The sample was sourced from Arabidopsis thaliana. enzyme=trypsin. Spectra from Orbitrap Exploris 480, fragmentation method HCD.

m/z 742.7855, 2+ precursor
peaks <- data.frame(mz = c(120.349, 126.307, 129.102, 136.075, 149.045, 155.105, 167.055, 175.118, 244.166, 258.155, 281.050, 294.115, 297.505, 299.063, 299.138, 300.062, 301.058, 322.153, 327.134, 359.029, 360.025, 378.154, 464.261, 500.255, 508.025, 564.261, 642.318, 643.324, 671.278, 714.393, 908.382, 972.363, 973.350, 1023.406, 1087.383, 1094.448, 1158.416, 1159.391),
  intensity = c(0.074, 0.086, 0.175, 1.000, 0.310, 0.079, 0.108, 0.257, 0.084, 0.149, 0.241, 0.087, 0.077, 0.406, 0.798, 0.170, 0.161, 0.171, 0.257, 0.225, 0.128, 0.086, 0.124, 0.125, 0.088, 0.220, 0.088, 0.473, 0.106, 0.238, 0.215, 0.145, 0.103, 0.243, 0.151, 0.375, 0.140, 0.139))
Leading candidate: YYADGEDAYDM(ox)R
How sure: almost certain
Elemental formula: C63H85N15O25S; Monoisotopic mass: 1483.5562 Da; Error: +0.2 ppm
Fragment assignments:
mz,ion
136.075,imm(Y)
175.118,y1
258.155,y2-CH4SO
299.138,a2
322.153,y2
327.134,b2
671.278,y5
972.363,y8
1087.383,y9
1158.416,y10